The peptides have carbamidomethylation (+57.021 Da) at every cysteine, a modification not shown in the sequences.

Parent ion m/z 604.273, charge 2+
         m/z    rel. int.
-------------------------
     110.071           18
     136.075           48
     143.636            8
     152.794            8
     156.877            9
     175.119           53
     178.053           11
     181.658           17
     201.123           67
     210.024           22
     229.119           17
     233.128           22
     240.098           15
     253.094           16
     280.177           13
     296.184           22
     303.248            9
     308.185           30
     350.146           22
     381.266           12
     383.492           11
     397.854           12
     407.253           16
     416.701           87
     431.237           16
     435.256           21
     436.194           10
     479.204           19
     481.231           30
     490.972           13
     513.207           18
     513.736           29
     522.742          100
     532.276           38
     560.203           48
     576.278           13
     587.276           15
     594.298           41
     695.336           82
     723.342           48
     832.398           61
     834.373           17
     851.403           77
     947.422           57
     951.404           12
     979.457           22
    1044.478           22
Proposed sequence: YPDHYEVER (prob. 99%)
Molecular formula: C54H74N14O18 | Calculated mass: 1206.5306 Da | Matched intensity: 55% | Cleavages seen: 6 of 8 | Protein: UPF0336 protein Rv0635 (Rv0635, P9WFK1) | Residues: 14-22 | Organism: Mycobacterium tuberculosis | Neutral mass: 1206.531 Da
Fragment assignments: 110.071 Imm-H | 136.075 Imm-Y | 175.119 y1 | 201.123 internal-EV-CO | 229.119 internal-EV | 233.128 a2 | 253.094 internal-DH | 350.146 internal-PDH | 416.701 y6(2+) | 513.207 b4 | 513.736 y8-H2O(2+) | 522.742 y8(2+) | 532.276 y4 | 695.336 y5 | 832.398 y6 | 947.422 y7 | 1044.478 y8

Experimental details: Sample species: Mycobacterium tuberculosis H37Rv. The protease used was trypsin. Source instrument: Orbitrap Eclipse.